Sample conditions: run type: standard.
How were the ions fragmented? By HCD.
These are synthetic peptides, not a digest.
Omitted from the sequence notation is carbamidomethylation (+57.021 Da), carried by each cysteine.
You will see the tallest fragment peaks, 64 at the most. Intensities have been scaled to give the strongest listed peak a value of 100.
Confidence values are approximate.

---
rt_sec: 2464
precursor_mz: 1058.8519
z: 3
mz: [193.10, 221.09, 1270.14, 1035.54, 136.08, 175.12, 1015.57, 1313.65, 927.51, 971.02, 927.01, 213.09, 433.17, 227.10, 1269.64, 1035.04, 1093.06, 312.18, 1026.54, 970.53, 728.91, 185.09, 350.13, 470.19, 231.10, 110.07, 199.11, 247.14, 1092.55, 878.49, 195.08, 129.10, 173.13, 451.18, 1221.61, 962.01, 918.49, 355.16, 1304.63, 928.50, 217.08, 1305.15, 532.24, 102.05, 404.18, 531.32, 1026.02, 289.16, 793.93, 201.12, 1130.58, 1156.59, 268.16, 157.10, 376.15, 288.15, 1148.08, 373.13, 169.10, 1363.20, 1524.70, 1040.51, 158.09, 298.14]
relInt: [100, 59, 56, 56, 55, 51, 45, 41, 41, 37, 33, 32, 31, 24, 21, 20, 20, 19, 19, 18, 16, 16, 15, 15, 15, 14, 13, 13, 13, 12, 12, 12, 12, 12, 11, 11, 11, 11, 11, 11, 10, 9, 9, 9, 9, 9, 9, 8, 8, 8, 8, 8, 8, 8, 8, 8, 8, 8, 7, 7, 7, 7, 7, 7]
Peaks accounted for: 175.12 y1 +R | 531.32 y5 | 1015.57 y9 | 1130.58 y10 +D | 728.91 y13^2 +LGR | 878.49 y16^2 +GLE | 927.01 y17^2 +P | 970.53 y18^2 +S | 1035.04 y19^2 +E | 1092.55 y20^2 +D | 1156.59 y21^2 +Q | 1269.64 y23^2 +PE | 221.09 b2 +GY | 350.13 b3 +E | 451.18 b4 +T | 158.09 y1-NH3 | 918.49 y17-NH3^2 | 962.01 y18-NH3^2 | 1026.02 y19-H2O^2 | 1026.54 y19-NH3^2 | 1148.08 y21-NH3^2 | 1304.63 y24-NH3^2 | 433.17 b4-H2O | 532.24 b5-H2O | 193.10 a2 | 157.10 int(SP-CO) | 173.13 int(TV-CO) | 185.09 int(SP) | 199.11 int(PE-CO) | 201.12 int(TV) | 213.09 int(ET-H2O) | 217.08 int(ES) | 227.10 int(PE) | 231.10 int(ET) | 268.16 int(PGL) | 288.15 int(TVS) | 355.16 int(PEQ) | 373.13 int(EQD) | 470.19 int(PEQD) | 102.05 immonium E | 110.07 immonium H | 136.08 immonium Y | 927.51 y17^2 M+1 | 971.02 y18^2 M+1 | 1093.06 y20^2 M+1 | 1270.14 y23^2 M+1
Possible identities:
1) GYETVSPEQDESPGLELGRDHSFIATIAR, 0.99
PTMs: none
Formula: C137H212N38O49
Error: +2.3 ppm